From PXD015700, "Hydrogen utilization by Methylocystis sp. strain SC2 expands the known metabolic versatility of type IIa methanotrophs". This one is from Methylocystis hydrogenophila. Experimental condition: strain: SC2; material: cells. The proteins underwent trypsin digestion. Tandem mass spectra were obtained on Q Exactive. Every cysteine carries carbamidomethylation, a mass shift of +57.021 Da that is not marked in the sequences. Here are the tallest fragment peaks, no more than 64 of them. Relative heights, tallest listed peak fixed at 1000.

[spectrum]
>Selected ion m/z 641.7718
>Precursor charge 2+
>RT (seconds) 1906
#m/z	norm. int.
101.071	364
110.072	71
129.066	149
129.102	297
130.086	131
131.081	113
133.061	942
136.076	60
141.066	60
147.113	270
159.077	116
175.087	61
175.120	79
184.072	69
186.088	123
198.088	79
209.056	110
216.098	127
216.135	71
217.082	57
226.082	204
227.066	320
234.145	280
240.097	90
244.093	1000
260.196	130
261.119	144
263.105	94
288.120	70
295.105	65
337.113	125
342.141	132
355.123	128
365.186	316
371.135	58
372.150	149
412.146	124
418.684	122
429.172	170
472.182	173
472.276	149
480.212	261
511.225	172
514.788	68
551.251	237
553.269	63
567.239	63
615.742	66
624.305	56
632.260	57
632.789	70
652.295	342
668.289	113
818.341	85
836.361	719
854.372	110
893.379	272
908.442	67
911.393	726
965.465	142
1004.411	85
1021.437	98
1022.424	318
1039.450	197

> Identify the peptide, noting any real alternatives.
1. DQQGW(ox)TADMSK - 95%

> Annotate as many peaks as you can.
147.11 y1, 234.15 y2, 365.19 y3, 480.21 y4, 551.25 y5, 652.30 y6, 854.37 y7, 911.39 y8, 1039.45 y9, 244.09 b2, 372.15 b3, 429.17 b4, 129.10 y1-H2O, 130.09 y1-NH3, 216.14 y2-H2O, 836.36 y7-H2O, 418.68 y7-H2O(2+), 893.38 y8-H2O, 1021.44 y9-H2O, 1022.42 y9-NH3, 511.23 y9-H2O(2+), 226.08 b2-H2O, 227.07 b2-NH3, 355.12 b3-NH3, 412.15 b4-NH3, 216.10 a2, 186.09 int(QG), 288.12 int(TAD), 101.07 Imm-Q

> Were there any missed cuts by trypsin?
None.

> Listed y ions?
y1, y2, y3, y4, y5, y6, y7, y8 and y9.